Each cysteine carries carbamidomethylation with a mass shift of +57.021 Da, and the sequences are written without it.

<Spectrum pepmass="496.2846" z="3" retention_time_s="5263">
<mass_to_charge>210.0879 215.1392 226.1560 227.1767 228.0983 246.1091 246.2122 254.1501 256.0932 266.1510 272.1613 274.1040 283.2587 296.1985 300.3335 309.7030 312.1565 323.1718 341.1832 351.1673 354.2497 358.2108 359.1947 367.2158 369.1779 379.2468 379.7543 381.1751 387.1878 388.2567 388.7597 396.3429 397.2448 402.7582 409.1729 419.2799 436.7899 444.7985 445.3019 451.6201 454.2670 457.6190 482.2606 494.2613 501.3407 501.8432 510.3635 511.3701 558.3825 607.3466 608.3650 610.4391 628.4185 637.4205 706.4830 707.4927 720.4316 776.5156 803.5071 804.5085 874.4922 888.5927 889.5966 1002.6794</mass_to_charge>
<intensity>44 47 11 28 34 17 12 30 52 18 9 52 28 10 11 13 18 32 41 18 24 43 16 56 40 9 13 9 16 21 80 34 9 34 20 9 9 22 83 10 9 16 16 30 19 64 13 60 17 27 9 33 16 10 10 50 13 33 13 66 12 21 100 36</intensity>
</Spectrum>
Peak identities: 396.3429 y3+, 874.4922 y7+, 272.1613 b3+, 387.1878 b4+, 246.2122 y2-H2O+, 776.5156 y7-H3PO4+, 388.7597 y7-H3PO4++, 889.5966 y8-H3PO4+, 445.3019 y8-H3PO4++, 1002.6794 y9-H3PO4+, 501.8432 y9-H3PO4++, 254.1501 b3-H2O+, 369.1779 b4-H2O+, 482.2606 b5-H2O+, 359.1947 a4+
Best hit: SLADILDPS(+79.97)VK(+4.03)IK(+4.03)
Match probability: 85%
Competing matches: other 15%
Formula: C63H104[2H]8N15O23P
Calculated mass: 1485.8295 Da
Backbone bonds with an ion: 4 of 12
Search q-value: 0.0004
Measured neutral mass: 1485.832 Da

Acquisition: The analysed material came from Homo sapiens. Conditions of this sample: strain: Jurkat (CD22BBz CAR clone) co-incubated with NALM6; material: cells; time: 15 min co-incubation; extract: phosphopeptides (TiO2 and Fe-NTA enrichment); fraction: high pH fraction 11. Proteolysis was carried out with trypsin. Acquisition: HCD on Q Exactive HF-X.